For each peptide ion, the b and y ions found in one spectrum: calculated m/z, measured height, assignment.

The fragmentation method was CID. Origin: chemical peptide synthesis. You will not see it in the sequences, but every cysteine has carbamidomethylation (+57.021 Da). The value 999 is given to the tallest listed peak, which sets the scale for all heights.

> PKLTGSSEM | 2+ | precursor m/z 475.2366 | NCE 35
| 852.413 | 108 | <y8>,
| 800.415 | 999 | <b8>,
| 724.318 | 258 | <y7>,
| 671.372 | 187 | <b7>,
| 611.234 | 211 | <y6>,
| 584.340 | 337 | <b6>,
| 510.186 | 138 | <y5>,
| 497.308 | 124 | <b5>,
| 453.165 | 130 | <y4>,
| 440.287 | 347 | <b4>,
| 400.711 | 745 | <b8²⁺>,
| 366.133 | 119 | <y3>,
| 339.239 | 244 | <b3>,
| 336.190 | 25 | <b7²⁺>,
| 292.674 | 3 | <b6²⁺>,
| 279.101 | 56 | <y2>,
| 249.158 | 2 | <b5²⁺>,
| 226.155 | 205 | <b2>,
| 150.058 | 255 | <y1>

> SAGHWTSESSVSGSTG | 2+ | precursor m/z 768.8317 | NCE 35
| 1378.587 | 5 | <y14>,
| 1360.576 | 78 | <b14>,
| 1321.566 | 8 | <y13>,
| 1273.544 | 204 | <b13>,
| 1216.523 | 313 | <b12>,
| 1184.507 | 21 | <y12>,
| 1129.491 | 999 | <b11>,
| 1030.422 | 206 | <b10>,
| 998.427 | 76 | <y11>,
| 943.390 | 157 | <b9>,
| 897.380 | 137 | <y10>,
| 856.358 | 321 | <b8>,
| 810.348 | 110 | <y9>,
| 731.316 | 929 | <b15²⁺>,
| 727.316 | 130 | <b7>,
| 725.316 | 259 | <y15²⁺>,
| 689.797 | 161 | <y14²⁺>,
| 681.305 | 457 | <y8>,
| 680.792 | 388 | <b14²⁺>,
| 661.286 | 164 | <y13²⁺>,
| 640.284 | 326 | <b6>,
| 637.276 | 311 | <b13²⁺>,
| 608.765 | 362 | <b12²⁺>,
| 594.273 | 496 | <y7>,
| 565.249 | 186 | <b11²⁺>,
| 539.236 | 196 | <b5>,
| 507.241 | 111 | <y6>,
| 472.199 | 31 | <b9²⁺>,
| 408.173 | 369 | <y5>,
| 353.157 | 71 | <b4>,
| 321.140 | 40 | <y4>,
| 264.119 | 30 | <y3>

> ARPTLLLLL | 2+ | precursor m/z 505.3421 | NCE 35
| 878.582 | 34 | <b8>,
| 782.539 | 32 | <y7>,
| 765.498 | 266 | <b7>,
| 685.486 | 3 | <y6>,
| 652.414 | 46 | <b6>,
| 584.438 | 6 | <y5>,
| 539.330 | 13 | <b5>,
| 471.354 | 8 | <y4>,
| 469.823 | 16 | <y8²⁺>,
| 439.795 | 999 | <b8²⁺>,
| 426.246 | 76 | <b4>,
| 383.253 | 107 | <b7²⁺>,
| 358.270 | 30 | <y3>,
| 245.186 | 90 | <y2>,
| 228.146 | 11 | <b2>

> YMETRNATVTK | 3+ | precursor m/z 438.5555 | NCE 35
| 967.430 | 1 | <b8>,
| 866.383 | 2 | <b7>,
| 795.345 | 1 | <b6>,
| 681.302 | 1 | <b5>,
| 633.357 | 11 | <y6>,
| 584.277 | 5 | <b10²⁺>,
| 575.798 | 320 | <y10²⁺>,
| 533.753 | 2 | <b9²⁺>,
| 525.201 | 5 | <b4>,
| 519.314 | 9 | <y5>,
| 510.278 | 999 | <y9²⁺>,
| 484.219 | 2 | <b8²⁺>,
| 448.277 | 19 | <y4>,
| 445.756 | 98 | <y8²⁺>,
| 424.154 | 30 | <b3>,
| 398.176 | 8 | <b6²⁺>,
| 395.233 | 15 | <y7²⁺>,
| 347.229 | 8 | <y3>,
| 341.155 | 23 | <b5²⁺>,
| 317.182 | 1 | <y6²⁺>,
| 295.111 | 77 | <b2>,
| 260.160 | 1 | <y5²⁺>,
| 248.160 | 5 | <y2>,
| 224.642 | 1 | <y4²⁺>,
| 174.118 | 4 | <y3²⁺>,
| 147.113 | 6 | <y1>

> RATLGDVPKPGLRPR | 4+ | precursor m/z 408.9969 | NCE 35
| 810.447 | 1 | <b8>,
| 738.936 | 1 | <y14²⁺>,
| 729.931 | 1 | <b14²⁺>,
| 713.394 | 62 | <b7>,
| 703.417 | 7 | <y13²⁺>,
| 695.431 | 48 | <y6>,
| 681.404 | 1 | <b13²⁺>,
| 652.893 | 2 | <y12²⁺>,
| 614.326 | 444 | <b6>,
| 603.354 | 1 | <b12²⁺>,
| 598.378 | 7 | <y5>,
| 596.352 | 35 | <y11²⁺>,
| 567.841 | 21 | <y10²⁺>,
| 546.812 | 2 | <b11²⁺>,
| 541.357 | 7 | <y4>,
| 518.301 | 4 | <b10²⁺>,
| 510.327 | 41 | <y9²⁺>,
| 499.299 | 42 | <b5>,
| 492.960 | 15 | <y14³⁺>,
| 469.281 | 5 | <y13³⁺>,
| 460.793 | 999 | <y8²⁺>,
| 454.605 | 8 | <b13³⁺>,
| 442.277 | 49 | <b4>,
| 435.598 | 6 | <y12³⁺>,
| 428.273 | 3 | <y3>,
| 412.267 | 18 | <y7²⁺>,
| 402.572 | 28 | <b12³⁺>,
| 397.903 | 37 | <y11³⁺>,
| 378.896 | 24 | <y10³⁺>,
| 364.877 | 3 | <b11³⁺>,
| 357.201 | 7 | <b7²⁺>,
| 348.219 | 180 | <y6²⁺>,
| 345.870 | 3 | <b10³⁺>,
| 340.554 | 398 | <y9³⁺>,
| 329.193 | 27 | <b3>,
| 307.666 | 328 | <b6²⁺>,
| 307.531 | 328 | <y8³⁺>,
| 299.693 | 4 | <y5²⁺>,
| 275.180 | 5 | <y7³⁺>,
| 272.172 | 11 | <y2>,
| 250.153 | 4 | <b5²⁺>,
| 228.146 | 9 | <b2>,
| 221.642 | 1 | <b4²⁺>,
| 214.640 | 1 | <y3²⁺>,
| 200.131 | 3 | <y5³⁺>,
| 181.124 | 1 | <y4³⁺>,
| 175.119 | 5 | <y1>,
| 165.100 | 1 | <b3²⁺>,
| 143.429 | 1 | <y3³⁺>

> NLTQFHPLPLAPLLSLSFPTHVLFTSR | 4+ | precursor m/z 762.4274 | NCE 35
| 1491.795 | 4 | <y13>,
| 1410.284 | 2 | <y25²⁺>,
| 1393.276 | 1 | <b25²⁺>,
| 1329.731 | 3 | <b12>,
| 1291.679 | 18 | <y11>,
| 1232.679 | 262 | <b11>,
| 1204.647 | 17 | <y10>,
| 1163.141 | 37 | <b21²⁺>,
| 1161.641 | 55 | <b10>,
| 1057.579 | 98 | <y9>,
| 978.220 | 81 | <y26³⁺>,
| 960.526 | 14 | <y8>,
| 951.505 | 95 | <b8>,
| 943.530 | 224 | <y17²⁺>,
| 929.186 | 19 | <b25³⁺>,
| 906.843 | 5 | <y24³⁺>,
| 895.504 | 22 | <b24³⁺>,
| 838.421 | 4 | <b7>,
| 808.786 | 14 | <b22³⁺>,
| 746.401 | 999 | <y13²⁺>,
| 741.368 | 31 | <b6>,
| 737.096 | 11 | <y20³⁺>,
| 722.420 | 294 | <y6>,
| 702.885 | 364 | <y12²⁺>,
| 667.051 | 28 | <y18³⁺>,
| 646.343 | 788 | <y11²⁺>,
| 629.356 | 127 | <y17³⁺>,
| 623.351 | 75 | <y5>,
| 604.309 | 105 | <b5>,
| 602.827 | 552 | <y10²⁺>,
| 573.326 | 29 | <y15³⁺>,
| 535.631 | 9 | <y14³⁺>,
| 529.293 | 229 | <y9²⁺>,
| 524.782 | 27 | <b9²⁺>,
| 510.267 | 65 | <y4>,
| 497.937 | 13 | <y13³⁺>,
| 480.767 | 12 | <y8²⁺>,
| 476.256 | 56 | <b8²⁺>,
| 468.926 | 9 | <y12³⁺>,
| 457.241 | 4 | <b4>,
| 431.231 | 1 | <y11³⁺>,
| 430.243 | 25 | <y7²⁺>,
| 419.714 | 2 | <b7²⁺>,
| 402.221 | 5 | <y10³⁺>,
| 363.199 | 14 | <y3>,
| 329.182 | 25 | <b3>,
| 312.179 | 8 | <y5²⁺>,
| 287.164 | 1 | <y7³⁺>,
| 262.151 | 5 | <y2>,
| 228.134 | 73 | <b2>

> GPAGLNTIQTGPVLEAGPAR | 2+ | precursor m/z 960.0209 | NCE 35
| 1764.960 | 11 | <y18>,
| 1744.923 | 60 | <b19>,
| 1693.923 | 43 | <y17>,
| 1673.886 | 13 | <b18>,
| 1636.902 | 12 | <y16>,
| 1576.833 | 43 | <b17>,
| 1523.818 | 265 | <y15>,
| 1519.812 | 100 | <b16>,
| 1448.774 | 170 | <b15>,
| 1409.775 | 259 | <y14>,
| 1319.732 | 101 | <b14>,
| 1308.727 | 337 | <y13>,
| 1206.648 | 89 | <b13>,
| 1195.643 | 999 | <y12>,
| 1107.579 | 16 | <b12>,
| 1067.584 | 797 | <y11>,
| 1010.527 | 57 | <b11>,
| 966.537 | 717 | <y10>,
| 953.505 | 11 | <b10>,
| 931.510 | 145 | <y19²⁺>,
| 909.515 | 650 | <y9>,
| 852.457 | 128 | <b9>,
| 847.465 | 130 | <y17²⁺>,
| 812.462 | 39 | <y8>,
| 762.412 | 42 | <y15²⁺>,
| 724.399 | 130 | <b8>,
| 713.394 | 406 | <y7>,
| 705.391 | 17 | <y14²⁺>,
| 611.315 | 48 | <b7>,
| 600.310 | 235 | <y6>,
| 598.325 | 40 | <y12²⁺>,
| 534.296 | 8 | <y11²⁺>,
| 510.267 | 53 | <b6>,
| 471.267 | 303 | <y5>,
| 400.230 | 134 | <y4>,
| 396.224 | 60 | <b5>,
| 343.209 | 64 | <y3>,
| 283.140 | 9 | <b4>

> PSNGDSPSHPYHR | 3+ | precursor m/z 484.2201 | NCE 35
| 976.412 | 7 | <b10>,
| 893.438 | 4 | <y7>,
| 879.359 | 59 | <b9>,
| 796.385 | 4 | <y6>,
| 742.300 | 55 | <b8>,
| 709.353 | 23 | <y5>,
| 677.300 | 999 | <y12²⁺>,
| 655.268 | 25 | <b7>,
| 638.771 | 275 | <b12²⁺>,
| 633.784 | 947 | <y11²⁺>,
| 576.763 | 235 | <y10²⁺>,
| 572.294 | 805 | <y4>,
| 570.241 | 25 | <b11²⁺>,
| 558.215 | 20 | <b6>,
| 548.252 | 61 | <y9²⁺>,
| 490.738 | 272 | <y8²⁺>,
| 475.241 | 243 | <y3>,
| 471.183 | 444 | <b5>,
| 447.222 | 147 | <y7²⁺>,
| 440.183 | 323 | <b9²⁺>,
| 398.696 | 34 | <y6²⁺>,
| 356.156 | 36 | <b4>,
| 355.180 | 93 | <y5²⁺>,
| 312.178 | 30 | <y2>,
| 299.135 | 41 | <b3>,
| 286.651 | 138 | <y4²⁺>,
| 238.124 | 6 | <y3²⁺>,
| 185.092 | 112 | <b2>,
| 175.119 | 91 | <y1>

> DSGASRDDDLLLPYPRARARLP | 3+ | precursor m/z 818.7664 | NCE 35
| 1518.707 | 3 | <b14>,
| 1355.644 | 1 | <b13>,
| 1309.785 | 4 | <y11>,
| 1258.591 | 30 | <b12>,
| 1196.701 | 4 | <y10>,
| 1170.133 | 23 | <y21²⁺>,
| 1170.114 | 23 | <b21²⁺>,
| 1145.507 | 34 | <b11>,
| 1113.572 | 6 | <b20²⁺>,
| 1098.106 | 6 | <y19²⁺>,
| 1062.587 | 4 | <y18²⁺>,
| 1035.522 | 26 | <b19²⁺>,
| 1032.423 | 23 | <b10>,
| 1019.071 | 8 | <y17²⁺>,
| 1000.003 | 20 | <b18²⁺>,
| 941.021 | 51 | <y16²⁺>,
| 936.585 | 11 | <y8>,
| 919.339 | 419 | <b9>,
| 886.434 | 16 | <b16²⁺>,
| 883.507 | 241 | <y15²⁺>,
| 825.994 | 210 | <y14²⁺>,
| 808.384 | 77 | <b15²⁺>,
| 804.312 | 133 | <b8>,
| 768.480 | 999 | <y13²⁺>,
| 759.857 | 340 | <b14²⁺>,
| 711.938 | 62 | <y12²⁺>,
| 689.285 | 186 | <b7>,
| 683.431 | 45 | <y6>,
| 678.326 | 14 | <b13²⁺>,
| 655.396 | 44 | <y11²⁺>,
| 612.394 | 4 | <y5>,
| 598.854 | 43 | <y10²⁺>,
| 574.258 | 48 | <b6>,
| 573.257 | 16 | <b11²⁺>,
| 550.328 | 2 | <y9²⁺>,
| 516.715 | 10 | <b10²⁺>,
| 460.173 | 10 | <b9²⁺>,
| 456.293 | 16 | <y4>,
| 420.270 | 1 | <y7²⁺>,
| 402.660 | 2 | <b8²⁺>,
| 385.256 | 14 | <y3>,
| 345.146 | 5 | <b7²⁺>,
| 331.125 | 4 | <b4>,
| 306.701 | 2 | <y5²⁺>,
| 260.088 | 3 | <b3>,
| 229.155 | 1 | <y2>

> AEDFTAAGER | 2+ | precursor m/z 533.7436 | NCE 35
| 995.443 | 7 | <y9>,
| 892.368 | 69 | <b9>,
| 866.400 | 999 | <y8>,
| 763.326 | 47 | <b8>,
| 751.373 | 335 | <y7>,
| 706.304 | 336 | <b7>,
| 635.267 | 315 | <b6>,
| 604.305 | 732 | <y6>,
| 564.230 | 264 | <b5>,
| 503.257 | 653 | <y5>,
| 498.225 | 46 | <y9²⁺>,
| 463.182 | 258 | <b4>,
| 433.704 | 135 | <y8²⁺>,
| 432.220 | 565 | <y4>,
| 376.190 | 4 | <y7²⁺>,
| 361.183 | 638 | <y3>,
| 316.114 | 289 | <b3>,
| 304.162 | 73 | <y2>,
| 252.132 | 3 | <y5²⁺>,
| 201.087 | 315 | <b2>,
| 175.119 | 59 | <y1>